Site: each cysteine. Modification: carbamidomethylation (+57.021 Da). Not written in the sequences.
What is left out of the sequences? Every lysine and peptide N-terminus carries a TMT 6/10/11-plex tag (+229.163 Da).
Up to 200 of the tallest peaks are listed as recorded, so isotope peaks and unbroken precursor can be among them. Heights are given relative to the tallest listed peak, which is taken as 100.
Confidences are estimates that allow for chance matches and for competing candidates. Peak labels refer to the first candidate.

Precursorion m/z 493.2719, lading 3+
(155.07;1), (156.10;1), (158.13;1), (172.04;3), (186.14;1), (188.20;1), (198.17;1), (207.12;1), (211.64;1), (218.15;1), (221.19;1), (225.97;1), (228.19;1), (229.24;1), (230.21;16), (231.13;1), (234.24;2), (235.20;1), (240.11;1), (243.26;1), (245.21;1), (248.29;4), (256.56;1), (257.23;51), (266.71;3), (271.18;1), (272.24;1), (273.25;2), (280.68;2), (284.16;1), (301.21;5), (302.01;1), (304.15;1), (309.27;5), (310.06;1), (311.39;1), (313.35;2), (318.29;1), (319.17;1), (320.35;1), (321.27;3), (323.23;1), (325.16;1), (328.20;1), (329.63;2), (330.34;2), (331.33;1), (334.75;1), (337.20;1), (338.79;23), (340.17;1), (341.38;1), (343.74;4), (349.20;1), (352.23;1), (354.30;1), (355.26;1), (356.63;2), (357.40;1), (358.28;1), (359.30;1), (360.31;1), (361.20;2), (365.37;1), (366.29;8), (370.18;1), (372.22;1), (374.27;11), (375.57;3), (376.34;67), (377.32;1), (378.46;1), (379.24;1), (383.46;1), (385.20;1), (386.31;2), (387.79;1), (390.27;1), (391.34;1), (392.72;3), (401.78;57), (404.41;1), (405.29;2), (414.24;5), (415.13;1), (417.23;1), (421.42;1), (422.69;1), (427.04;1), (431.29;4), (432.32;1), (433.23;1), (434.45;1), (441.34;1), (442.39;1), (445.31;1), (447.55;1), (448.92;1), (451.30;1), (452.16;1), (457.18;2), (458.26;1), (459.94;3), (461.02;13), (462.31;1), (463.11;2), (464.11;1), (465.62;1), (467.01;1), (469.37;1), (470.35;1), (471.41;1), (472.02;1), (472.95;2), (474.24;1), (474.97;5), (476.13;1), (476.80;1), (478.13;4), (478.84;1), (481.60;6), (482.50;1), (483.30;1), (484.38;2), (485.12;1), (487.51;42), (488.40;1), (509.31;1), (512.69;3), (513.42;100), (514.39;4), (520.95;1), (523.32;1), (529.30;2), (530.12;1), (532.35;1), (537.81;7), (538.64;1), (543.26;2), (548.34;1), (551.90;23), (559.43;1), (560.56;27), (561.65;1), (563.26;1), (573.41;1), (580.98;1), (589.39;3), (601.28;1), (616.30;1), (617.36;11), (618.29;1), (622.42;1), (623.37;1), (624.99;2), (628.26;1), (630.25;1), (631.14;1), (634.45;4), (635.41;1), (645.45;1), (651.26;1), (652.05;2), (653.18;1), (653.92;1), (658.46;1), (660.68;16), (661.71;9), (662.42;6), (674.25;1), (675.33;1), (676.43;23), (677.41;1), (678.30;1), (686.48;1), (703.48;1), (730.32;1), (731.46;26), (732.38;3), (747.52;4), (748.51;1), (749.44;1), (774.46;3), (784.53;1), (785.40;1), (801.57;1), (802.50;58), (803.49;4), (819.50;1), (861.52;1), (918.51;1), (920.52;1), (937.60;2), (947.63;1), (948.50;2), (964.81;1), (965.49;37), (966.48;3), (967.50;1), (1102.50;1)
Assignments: 376.34: y1 +K | 513.42: y2 +H | 257.23: y2++ | 676.43: y3 +Y | 338.79: y3++ | 747.52: y4 +A | 374.27: y4++ | 431.29: y5++ +N | 459.94: y6++ +G | 301.21: b1 +A | 617.36: b4 +CVG | 309.27: b4++ | 731.46: b5 +N | 802.50: b6 +A | 401.78: b6++ | 965.49: b7 +Y | 551.90: b8++ +H | 392.72: b6-H2O++ | 948.50: b7-NH3 | 487.51: precursor-H2O+++ | 377.32: y1 isotope | 514.39: y2 isotope | 618.29: b4 isotope | 677.41: y3 isotope | 732.38: b5 isotope | 748.51: y4 isotope | 803.49: b6 isotope | 966.48: b7 isotope
Proposed peptide: ACVGNAYHK
Estimated probability: 0.99
Molecular formula: C59[13C]8H106N16[15N]2O17S | Theoretical neutral mass: 1476.7913 Da | Precursor mass error: +1.7 ppm | Share of listed intensity explained: 69% | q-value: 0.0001 | Protein: Nuclear pore complex protein Nup50 (NUP50, Q9UKX7) | Position in protein: 150-158 | Species: Homo sapiens | Neutral mass: 1476.794 Da | Residues whose order the peaks leave open: C2-V3

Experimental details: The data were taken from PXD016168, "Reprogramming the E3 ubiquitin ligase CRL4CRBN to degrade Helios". Sample source (organism): Homo sapiens. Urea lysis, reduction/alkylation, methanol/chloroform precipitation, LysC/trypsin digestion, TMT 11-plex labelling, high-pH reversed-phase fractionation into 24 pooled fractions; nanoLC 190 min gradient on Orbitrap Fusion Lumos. Recorded for this sample: run type: fraction series; strain: Jurkat; material: cells; health: T-cell acute lymphoblastic leukemia cell line; time: 4 hours; tmt channels: vehicle (DMSO) x3, ALV1 1 µM, ALV2 1 µM; fraction: 11. Protein cleavage by trypsin. Instrument = Orbitrap Fusion Lumos; fragmentation = CID. Fragment tolerance: 0.5 m/z.